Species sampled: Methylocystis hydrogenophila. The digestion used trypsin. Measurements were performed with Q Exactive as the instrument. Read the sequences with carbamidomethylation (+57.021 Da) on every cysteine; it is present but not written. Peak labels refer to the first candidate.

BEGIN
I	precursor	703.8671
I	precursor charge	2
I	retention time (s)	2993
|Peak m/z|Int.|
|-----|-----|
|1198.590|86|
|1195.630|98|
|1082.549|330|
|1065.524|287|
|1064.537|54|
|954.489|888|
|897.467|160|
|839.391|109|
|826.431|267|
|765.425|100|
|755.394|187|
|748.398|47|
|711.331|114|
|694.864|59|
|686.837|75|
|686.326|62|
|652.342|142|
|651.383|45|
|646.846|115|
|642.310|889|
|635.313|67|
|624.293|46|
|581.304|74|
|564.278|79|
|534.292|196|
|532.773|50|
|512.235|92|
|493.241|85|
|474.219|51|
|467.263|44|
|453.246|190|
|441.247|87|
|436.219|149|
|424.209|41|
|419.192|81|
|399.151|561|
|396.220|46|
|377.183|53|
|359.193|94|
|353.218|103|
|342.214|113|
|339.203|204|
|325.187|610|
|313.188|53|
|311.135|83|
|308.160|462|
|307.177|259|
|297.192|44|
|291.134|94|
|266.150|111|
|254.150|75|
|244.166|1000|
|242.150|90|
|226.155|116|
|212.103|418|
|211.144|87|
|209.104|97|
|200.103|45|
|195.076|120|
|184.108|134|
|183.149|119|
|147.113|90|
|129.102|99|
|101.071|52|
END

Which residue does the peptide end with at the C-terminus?
Lysine, K.

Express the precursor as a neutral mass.
The expression (m/z − 1.00728) × 2 evaluates to 1405.720 Da.

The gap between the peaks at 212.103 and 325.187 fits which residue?
The interval measures 113.084 and matches leucine or isoleucine (L/I), residue mass 113.084.

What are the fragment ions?
imm Q at 101.071, y(1)-H2O at 129.102, y(1) at 147.113, int(PL-CO) at 183.149, a(2) at 184.108, b(2)-NH3 at 195.076, int(GAA) at 200.103, int(PL) at 211.144, b(2) at 212.103, y(2)-H2O at 226.155, int(LQ) at 242.150, y(2) at 244.166, a(3) at 297.192, b(3)-H2O at 307.177, b(3)-NH3 at 308.160, int(GAAL) at 313.188, b(3) at 325.187, int(PLQ) at 339.203, int(AALP) at 353.218, y(3) at 359.193, int(PADD) at 399.151, b(4)-NH3 at 436.219, b(4) at 453.246, int(PLQGA) at 467.263, y(4) at 474.219, b(5)-NH3 at 493.241, y(11)-H2O^2 at 532.773, b(6)-NH3 at 564.278, b(6) at 581.304, y(6)-H2O at 624.293, b(7)-NH3 at 635.313, y(6) at 642.310, y(13)^2 at 646.846, b(7) at 652.342, precursor-H2O^2 at 694.864, b(8)-NH3 at 748.398, y(7) at 755.394, b(8) at 765.425, y(8) at 826.431, y(9) at 897.467, y(10) at 954.489, y(11)-H2O at 1064.537, y(11)-NH3 at 1065.524, y(11) at 1082.549, y(12) at 1195.630

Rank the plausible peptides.
NPLQGAALPADDPK [firm]

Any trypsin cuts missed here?
Missed sites: 0.

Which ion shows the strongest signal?
The peak at m/z 244.166 is assigned to y(2), which represents the last 2 residues (PK), charge 1+.

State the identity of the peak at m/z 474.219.
The annotation at m/z 474.219 is y(4), which stands for the last 4 residues (DDPK), charge 1+.

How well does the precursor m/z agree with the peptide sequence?
Theoretical m/z = 703.8673, thus error = -0.4 ppm.